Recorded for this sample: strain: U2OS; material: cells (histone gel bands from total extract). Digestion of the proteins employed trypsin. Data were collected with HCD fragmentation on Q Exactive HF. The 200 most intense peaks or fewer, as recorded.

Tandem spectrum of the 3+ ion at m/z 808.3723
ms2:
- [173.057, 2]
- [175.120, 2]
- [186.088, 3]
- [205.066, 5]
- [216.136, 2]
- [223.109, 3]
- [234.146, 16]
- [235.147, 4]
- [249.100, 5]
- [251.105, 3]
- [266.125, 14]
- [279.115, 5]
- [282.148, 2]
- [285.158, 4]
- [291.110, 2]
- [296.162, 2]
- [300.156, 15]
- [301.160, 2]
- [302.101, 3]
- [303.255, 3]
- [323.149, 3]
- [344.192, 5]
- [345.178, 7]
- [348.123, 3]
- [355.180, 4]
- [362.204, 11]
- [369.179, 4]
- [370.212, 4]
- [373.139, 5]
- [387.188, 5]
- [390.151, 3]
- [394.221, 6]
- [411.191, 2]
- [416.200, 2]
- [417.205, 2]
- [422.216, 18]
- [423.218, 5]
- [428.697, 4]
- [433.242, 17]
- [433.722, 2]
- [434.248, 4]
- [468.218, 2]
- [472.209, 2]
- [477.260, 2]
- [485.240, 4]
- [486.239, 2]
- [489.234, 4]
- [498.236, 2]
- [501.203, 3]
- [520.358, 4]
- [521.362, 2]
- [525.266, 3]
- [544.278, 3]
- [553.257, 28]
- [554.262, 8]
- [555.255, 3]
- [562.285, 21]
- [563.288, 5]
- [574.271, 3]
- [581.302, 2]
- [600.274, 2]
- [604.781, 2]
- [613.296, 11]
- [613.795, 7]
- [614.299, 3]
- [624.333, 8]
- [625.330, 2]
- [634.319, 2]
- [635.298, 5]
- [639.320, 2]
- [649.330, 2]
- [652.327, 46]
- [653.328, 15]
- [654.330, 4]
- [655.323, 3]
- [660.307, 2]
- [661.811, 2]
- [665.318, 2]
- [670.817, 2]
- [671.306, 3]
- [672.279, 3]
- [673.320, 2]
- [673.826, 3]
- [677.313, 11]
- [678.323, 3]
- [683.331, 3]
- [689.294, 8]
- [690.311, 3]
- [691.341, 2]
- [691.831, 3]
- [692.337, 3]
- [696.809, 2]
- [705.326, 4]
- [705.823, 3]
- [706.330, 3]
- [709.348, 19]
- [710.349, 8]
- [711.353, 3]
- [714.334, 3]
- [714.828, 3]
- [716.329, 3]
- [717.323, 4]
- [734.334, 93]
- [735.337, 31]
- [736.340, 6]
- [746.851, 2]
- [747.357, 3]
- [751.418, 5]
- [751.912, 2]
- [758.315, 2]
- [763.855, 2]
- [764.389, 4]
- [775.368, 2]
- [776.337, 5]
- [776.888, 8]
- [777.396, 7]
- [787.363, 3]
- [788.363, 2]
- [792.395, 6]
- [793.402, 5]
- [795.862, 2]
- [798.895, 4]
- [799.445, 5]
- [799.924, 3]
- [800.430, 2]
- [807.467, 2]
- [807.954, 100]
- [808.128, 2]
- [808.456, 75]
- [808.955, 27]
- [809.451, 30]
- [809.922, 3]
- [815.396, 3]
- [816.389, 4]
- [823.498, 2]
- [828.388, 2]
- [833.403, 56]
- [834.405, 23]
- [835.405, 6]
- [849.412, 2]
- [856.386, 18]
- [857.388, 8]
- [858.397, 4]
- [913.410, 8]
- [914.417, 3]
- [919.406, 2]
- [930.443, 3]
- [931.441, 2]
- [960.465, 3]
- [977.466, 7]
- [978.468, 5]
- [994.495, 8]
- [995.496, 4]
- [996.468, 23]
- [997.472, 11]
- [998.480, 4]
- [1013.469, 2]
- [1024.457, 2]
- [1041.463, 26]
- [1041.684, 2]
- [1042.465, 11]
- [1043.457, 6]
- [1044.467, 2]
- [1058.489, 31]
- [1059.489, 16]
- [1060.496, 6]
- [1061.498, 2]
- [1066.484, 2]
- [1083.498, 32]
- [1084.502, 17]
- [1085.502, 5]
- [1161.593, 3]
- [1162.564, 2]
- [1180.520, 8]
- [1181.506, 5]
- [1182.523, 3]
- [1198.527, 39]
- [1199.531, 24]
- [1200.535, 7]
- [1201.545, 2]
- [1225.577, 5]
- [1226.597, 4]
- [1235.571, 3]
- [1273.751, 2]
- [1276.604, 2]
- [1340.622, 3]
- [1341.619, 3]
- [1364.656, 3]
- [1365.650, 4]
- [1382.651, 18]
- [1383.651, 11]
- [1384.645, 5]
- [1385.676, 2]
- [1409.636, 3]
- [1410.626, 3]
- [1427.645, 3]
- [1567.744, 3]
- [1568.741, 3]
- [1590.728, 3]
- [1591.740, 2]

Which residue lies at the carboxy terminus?
Lysine, i.e. K.

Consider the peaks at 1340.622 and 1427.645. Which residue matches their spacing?
The observed gap, 87.023, agrees with the residue mass of serine (S), 87.032.

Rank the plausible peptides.
HQGVMVGM[+15.9949]GQK[+56.0262]DSYVGDEAQSK
Estimated confidence: 90%

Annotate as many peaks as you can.
234.146 is y2 | 362.204 is y3 | 433.242 is y4 | 562.285 is y5 | 677.313 is y6 | 734.334 is y7 | 833.403 is y8 | 996.468 is y9 | 1083.498 is y10 | 1198.527 is y11 | 1382.651 is y12 | 691.831 is y12²⁺ | 1567.744 is y14 | 266.125 is b2 | 323.149 is b3 | 422.216 is b4 | 553.257 is b5 | 652.327 is b6 | 709.348 is b7 | 355.180 is b7²⁺ | 856.386 is b8 | 428.697 is b8²⁺ | 913.410 is b9 | 1041.463 is b10 | 1225.577 is b11 | 613.296 is b11²⁺ | 1340.622 is b12 | 670.817 is b12²⁺ | 1427.645 is b13 | 714.334 is b13²⁺ | 1590.728 is b14 | 795.862 is b14²⁺ | 216.136 is y2-H2O | 344.192 is y3-H2O | 345.178 is y3-NH3 | 544.278 is y5-H2O | 716.329 is y7-H2O | 815.396 is y8-H2O | 1066.484 is y10-NH3 | 1180.520 is y11-H2O | 1181.506 is y11-NH3 | 1364.656 is y12-H2O | 746.851 is y13-H2O²⁺ | 775.368 is y14-H2O²⁺ | 249.100 is b2-NH3 | 634.319 is b6-H2O | 635.298 is b6-NH3 | 691.341 is b7-H2O | 849.412 is b9-CH4SO | 977.466 is b10-CH4SO | 1161.593 is b11-CH4SO | 604.781 is b11-NH3²⁺ | 661.811 is b12-H2O²⁺ | 1409.636 is b13-H2O | 705.326 is b13-H2O²⁺ | 394.221 is a4 | 525.266 is a5 | 624.333 is a6 | 828.388 is a8 | 1013.469 is a10 | 173.057 is int(GD) | 186.088 is int(QG) | 205.066 is int(GM[+15.9949]) | 223.109 is int(SY-CO) | 251.105 is int(SY) | 285.158 is int(QGV) | 300.156 is int(K[+56.0262]D) | 302.101 is int(GDE) | 369.179 is int(K[+56.0262]DS-H2O) | 370.212 is int(GQK[+56.0262]) | 373.139 is int(GDEA) | 387.188 is int(K[+56.0262]DS) | 416.200 is int(QGVM) | 485.240 is int(GQK[+56.0262]D) | 235.147 is y2 13C | 301.160 is int(K[+56.0262]D) 13C | 423.218 is b4 13C | 434.248 is y4 13C | 486.239 is int(GQK[+56.0262]D) 13C | 554.262 is b5 13C | 563.288 is y5 13C | 613.795 is b11²⁺ 13C | 614.299 is b11²⁺ 13C2 | 625.330 is a6 13C | 653.328 is b6 13C | 654.330 is b6 13C2 | 692.337 is y12²⁺ 13C | 705.823 is b13-H2O²⁺ 13C | 706.330 is b13-H2O²⁺ 13C2 | 710.349 is b7 13C | 711.353 is b7 13C2 | 735.337 is y7 13C | 736.340 is y7 13C2 | 747.357 is y13-H2O²⁺ 13C | 834.405 is y8 13C | 835.405 is y8 13C2 | 857.388 is b8 13C | 858.397 is b8 13C2 | 914.417 is b9 13C | 978.468 is b10-CH4SO 13C | 997.472 is y9 13C | 998.480 is y9 13C2 | 1042.465 is b10 13C | 1084.502 is y10 13C | 1085.502 is y10 13C2 | 1199.531 is y11 13C | 1200.535 is y11 13C2 | 1201.545 is y11 13C3 | 1341.619 is b12 13C | 1365.650 is y12-H2O 13C | 1383.651 is y12 13C | 1384.645 is y12 13C2 | 1568.741 is y14 13C | 1591.740 is b14 13C